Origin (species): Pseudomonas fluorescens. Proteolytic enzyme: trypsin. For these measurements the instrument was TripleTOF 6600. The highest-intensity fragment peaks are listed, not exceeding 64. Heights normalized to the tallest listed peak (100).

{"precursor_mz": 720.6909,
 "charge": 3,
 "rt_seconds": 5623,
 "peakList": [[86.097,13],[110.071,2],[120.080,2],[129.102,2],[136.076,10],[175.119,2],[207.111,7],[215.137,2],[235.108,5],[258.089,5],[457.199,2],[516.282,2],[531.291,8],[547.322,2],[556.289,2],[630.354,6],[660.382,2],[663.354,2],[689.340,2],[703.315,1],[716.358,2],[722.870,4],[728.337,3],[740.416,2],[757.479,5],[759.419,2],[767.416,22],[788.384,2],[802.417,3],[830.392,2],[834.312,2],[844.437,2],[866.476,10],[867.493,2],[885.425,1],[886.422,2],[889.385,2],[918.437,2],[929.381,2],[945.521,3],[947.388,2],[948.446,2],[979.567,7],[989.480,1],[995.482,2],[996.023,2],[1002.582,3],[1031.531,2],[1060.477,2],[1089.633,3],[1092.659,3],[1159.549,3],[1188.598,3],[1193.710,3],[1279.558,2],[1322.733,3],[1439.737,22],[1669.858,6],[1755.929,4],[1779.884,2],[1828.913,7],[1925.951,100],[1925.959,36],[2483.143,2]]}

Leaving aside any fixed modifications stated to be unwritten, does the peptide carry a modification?
Yes, it bears carbamidomethylation on C4.

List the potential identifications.
YAPC[Carbamidomethyl]NTMETLLVHVGIADR
Estimated probability: 0.99
Close rivals: none in contention

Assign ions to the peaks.
175.119  y1
531.291  y5
630.354  y6
767.416  y7
866.476  y8
979.567  y9
1092.659  y10
1193.710  y11
1322.733  y12
1828.913  y16
1925.959  y17
235.108  b2
207.111  a2
86.097  imm. L/I
110.071  imm. H
136.076  imm. Y

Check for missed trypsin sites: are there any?
Missed cleavages: none.

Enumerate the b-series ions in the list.
b2.